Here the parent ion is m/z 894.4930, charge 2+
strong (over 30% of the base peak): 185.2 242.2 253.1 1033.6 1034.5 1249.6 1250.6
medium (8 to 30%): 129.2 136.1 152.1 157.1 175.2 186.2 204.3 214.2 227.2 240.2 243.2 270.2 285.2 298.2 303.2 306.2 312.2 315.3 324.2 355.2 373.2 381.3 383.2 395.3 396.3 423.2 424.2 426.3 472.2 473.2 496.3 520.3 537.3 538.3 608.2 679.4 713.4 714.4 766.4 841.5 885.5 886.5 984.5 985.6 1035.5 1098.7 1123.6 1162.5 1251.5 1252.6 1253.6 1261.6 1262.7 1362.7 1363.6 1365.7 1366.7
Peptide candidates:
1. ALLQISEPGLSAAPHQR (confidence 99%)
Formula: C78H130N24O24
Calculated mass: 1786.9690 Da
Error: +1.4 ppm
Intensity explained: 47%
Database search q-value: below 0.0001
From protein: Chaperone protein HscA (hscA, P0A6Z2)
Protein positions: 2-18
Neutral mass: 1786.971 Da
Order not fixed by the main ion series: A1-L2, P8-L10, P14-H15
Identified fragments: a2 or y1-H2O (157.1), y1 (175.2), b2 (185.2), a3 (270.2), y2-H2O (285.2), b3 (298.2), y2 (303.2), y3-NH3 (423.2), b4 (426.3), y4-NH3 (520.3), y4 (537.3), y4 isotope (538.3), y5 (608.2), y6 (679.4), y7 (766.4), precursor-H2O^2 (885.5), y10 (1033.6), y10 isotope (1034.5), y11 (1162.5), y12 (1249.6), y12 isotope (1250.6), y13 (1362.7), y13 isotope (1363.6)

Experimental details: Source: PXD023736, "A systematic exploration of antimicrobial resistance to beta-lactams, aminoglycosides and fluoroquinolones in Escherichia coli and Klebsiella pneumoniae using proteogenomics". The material is from Escherichia coli. Sample conditions: material: cell pellet; medium: Mueller-Hinton II broth; time: overnight culture. Protease for the digest: trypsin. Instrument: Orbitrap Fusion Lumos (fragmentation by HCD). Fragments were measured at unit resolution, so match them within 0.5 m/z.